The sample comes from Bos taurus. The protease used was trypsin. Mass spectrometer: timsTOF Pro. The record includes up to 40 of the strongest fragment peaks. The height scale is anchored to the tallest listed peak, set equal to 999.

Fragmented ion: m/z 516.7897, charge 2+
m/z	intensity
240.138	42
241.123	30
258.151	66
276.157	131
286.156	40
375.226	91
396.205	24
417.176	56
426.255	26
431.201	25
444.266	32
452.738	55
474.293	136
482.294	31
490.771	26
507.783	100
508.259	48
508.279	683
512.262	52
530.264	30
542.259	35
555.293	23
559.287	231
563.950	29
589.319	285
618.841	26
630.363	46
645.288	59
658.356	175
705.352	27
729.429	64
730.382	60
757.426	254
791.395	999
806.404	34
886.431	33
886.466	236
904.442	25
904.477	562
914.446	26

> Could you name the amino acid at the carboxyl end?
That is lysine (K).

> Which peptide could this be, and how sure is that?
KIW[Oxidation]DVVEK
Match probability: 90%

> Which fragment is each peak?
276.157 y2 +EK, 375.226 y3 +V, 474.293 y4 +V, 589.319 y5 +D, 791.395 y6 +W[Oxidation], 396.205 y6^2, 904.477 y7 +I, 452.738 y7^2, 444.266 b3 +KIW[Oxidation], 559.287 b4 +D, 658.356 b5 +V, 757.426 b6 +V, 886.466 b7 +E, 286.156 y5-H2O^2, 426.255 b3-H2O, 542.259 b4-NH3, 630.363 a5, 729.429 a6, 507.783 p-H2O^2, 508.279 p-NH3^2, 417.176 internal W[Oxidation]DV, 530.264 internal IW[Oxidation]DV

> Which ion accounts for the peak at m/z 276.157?
The signal at m/z 276.157 corresponds to y2, namely the last 2 residues (EK), charge 1+.

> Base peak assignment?
For m/z 791.395, the assignment is y6: the last 6 residues (WDVVEK), charge 1+.

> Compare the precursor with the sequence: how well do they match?
theoretical_mz=516.7898; error=-0.3 ppm.